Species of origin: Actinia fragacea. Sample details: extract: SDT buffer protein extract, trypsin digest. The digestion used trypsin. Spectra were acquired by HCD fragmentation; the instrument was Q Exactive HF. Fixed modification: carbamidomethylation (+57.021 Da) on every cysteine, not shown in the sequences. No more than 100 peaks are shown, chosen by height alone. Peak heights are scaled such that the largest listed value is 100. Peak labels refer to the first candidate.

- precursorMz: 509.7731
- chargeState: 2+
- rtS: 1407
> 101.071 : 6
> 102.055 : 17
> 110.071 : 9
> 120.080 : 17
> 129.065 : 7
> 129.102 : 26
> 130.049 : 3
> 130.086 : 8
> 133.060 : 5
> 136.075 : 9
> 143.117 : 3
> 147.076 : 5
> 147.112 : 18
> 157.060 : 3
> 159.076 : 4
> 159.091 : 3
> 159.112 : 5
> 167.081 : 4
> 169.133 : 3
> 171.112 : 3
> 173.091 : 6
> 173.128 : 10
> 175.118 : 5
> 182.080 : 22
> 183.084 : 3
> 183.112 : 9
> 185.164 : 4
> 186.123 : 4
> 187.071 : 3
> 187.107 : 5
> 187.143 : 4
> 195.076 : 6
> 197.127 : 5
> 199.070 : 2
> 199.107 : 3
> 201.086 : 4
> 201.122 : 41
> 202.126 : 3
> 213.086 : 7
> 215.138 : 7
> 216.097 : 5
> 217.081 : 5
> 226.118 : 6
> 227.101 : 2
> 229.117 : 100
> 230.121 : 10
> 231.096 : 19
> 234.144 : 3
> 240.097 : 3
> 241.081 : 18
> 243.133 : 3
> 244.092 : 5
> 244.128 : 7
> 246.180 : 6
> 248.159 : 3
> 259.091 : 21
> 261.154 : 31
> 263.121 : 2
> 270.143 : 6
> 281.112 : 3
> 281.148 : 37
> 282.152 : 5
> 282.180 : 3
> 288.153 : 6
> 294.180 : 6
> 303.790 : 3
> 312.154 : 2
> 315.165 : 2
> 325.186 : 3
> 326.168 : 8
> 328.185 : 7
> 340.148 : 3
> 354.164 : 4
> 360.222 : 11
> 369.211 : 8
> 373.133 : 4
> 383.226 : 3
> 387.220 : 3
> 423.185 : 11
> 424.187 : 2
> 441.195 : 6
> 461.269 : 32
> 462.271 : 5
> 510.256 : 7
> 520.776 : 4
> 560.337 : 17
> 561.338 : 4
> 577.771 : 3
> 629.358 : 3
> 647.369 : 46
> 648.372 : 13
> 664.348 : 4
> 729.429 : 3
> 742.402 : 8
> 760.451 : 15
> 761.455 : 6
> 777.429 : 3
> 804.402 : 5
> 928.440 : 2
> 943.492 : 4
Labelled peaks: {"147.112": "y1 +K", "261.154": "y2 +N", "360.222": "y3 +V", "461.269": "y4 +T", "560.337": "y5 +V", "647.369": "y6 +S", "760.451": "y7 +I", "259.091": "b2 +EE", "129.102": "y1-H2O", "130.086": "y1-NH3", "244.128": "y2-NH3", "629.358": "y6-H2O", "241.081": "b2-H2O", "354.164": "b3-H2O", "441.195": "b4-H2O", "102.055": "a1", "231.096": "a2", "270.143": "int(SVT-H2O)", "288.153": "int(SVT)", "315.165": "int(TVN)", "387.220": "int(SVTV)", "462.271": "y4 isotope", "561.338": "y5 isotope", "648.372": "y6 isotope", "761.455": "y7 isotope"}
Interpretation: EEISVTVNK
Posterior probability: 0.99
Modifications: none
Formula: C43H75N11O17
Theoretical neutral mass: 1017.5342 Da
Share of listed intensity explained: 39%
Cleavages seen: 7 of 8
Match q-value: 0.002
From protein: Serine hydroxymethyltransferase (LOC116294984, A0A6P8HQA2)
Position in protein: 370-378
Observed mass: 1017.532 Da
Termini: one end was not made by the enzyme
Order not shown by the fragments: none